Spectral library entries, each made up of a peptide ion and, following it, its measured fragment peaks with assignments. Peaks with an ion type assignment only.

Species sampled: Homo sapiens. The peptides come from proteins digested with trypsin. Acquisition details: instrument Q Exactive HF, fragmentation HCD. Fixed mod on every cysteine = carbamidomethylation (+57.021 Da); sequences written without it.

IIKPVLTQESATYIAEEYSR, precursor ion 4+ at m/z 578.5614
169.1336=4%[b3-18^2]  173.0915=7%[internal-AT]  175.1187=25%[y1]  197.1287=4%[internal-PV]  199.1805=80%[a2]
201.0867=9%[internal-AE]  227.1753=17%[b2]  245.1259=5%[y2-17]  262.1515=15%[y2]  265.1180=8%[internal-TY]
293.1130=8%[internal-EY]  310.2111=3%[internal-PVL]  325.2247=4%[internal-KPV]  408.1874=3%[y3-17]  425.2132=24%[y3]
438.3083=9%[internal-IKPV]  536.2480=7%[y4-18]  537.2350=3%[y4-17]  551.3917=3%[b5]  554.2575=43%[y4]
664.4736=8%[b6]  665.2936=13%[y5-18]  666.2779=3%[y5-17]  683.2988=58%[y5]  754.3356=100%[y6]
867.4183=22%[y7]  1030.4730=9%[y8]  1263.7327=11%[b12-18]  1281.7406=3%[b12]
Certainty: 0.99

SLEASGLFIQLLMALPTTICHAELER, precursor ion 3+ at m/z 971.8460
201.1233=16%[b2]  215.1398=1%[internal-TI]  227.1750=2%[internal-LL]  242.1493=7%[internal-IQ]  243.1332=2%[internal-LE]
245.1323=1%[internal-LM]  314.1687=1%[internal-LEA]  316.1687=5%[internal-LMA]  330.1660=9%[b3]  355.2321=6%[internal-IQL]
389.2173=3%[internal-FIQ]  429.2537=3%[internal-LLMA]  502.3021=2%[internal-LFIQ]  527.2470=5%[b6-18]  545.2509=2%[b6]
640.3259=6%[b7-18]  658.3441=3%[b7]  663.8253=23%[y11^2]  720.3658=10%[y12^2]  754.3859=2%[y6]
755.8929=2%[y13^2]  914.4149=8%[y7]  1027.4971=2%[y8]  1028.5269=3%[b10-18]  1128.5548=6%[y9]
1229.5951=6%[y10]  1230.6027=6%[y10 13C]  1326.6461=100%[y11]  1439.7272=20%[y12]  1510.7695=15%[y13]
1511.7739=16%[y13 13C]  1641.8064=14%[y14]  1754.9011=8%[y15]
Certainty: 0.98

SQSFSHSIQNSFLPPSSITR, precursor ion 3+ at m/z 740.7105
175.1189=8%[y1]  216.0977=8%[b2]  330.6866=7%[y6^2]  379.2136=29%[y7^2]  563.3169=6%[y5]
593.2692=6%[b11-18^2]  602.2711=5%[b11^2]  660.3687=26%[y6]  757.4199=100%[y7]  761.3173=5%[b7]
856.3973=5%[b8-18]  870.5057=14%[y8]  874.3941=6%[b8]  1002.4675=8%[b9]  1017.5714=7%[y9]
1116.5199=3%[b10]  1185.5386=5%[b11-18]  1186.5275=4%[b11-17]  1203.5464=5%[b11]  1332.6035=4%[b12-18]
1350.6107=3%[b12]  1463.6909=3%[b13]
Certainty: 0.99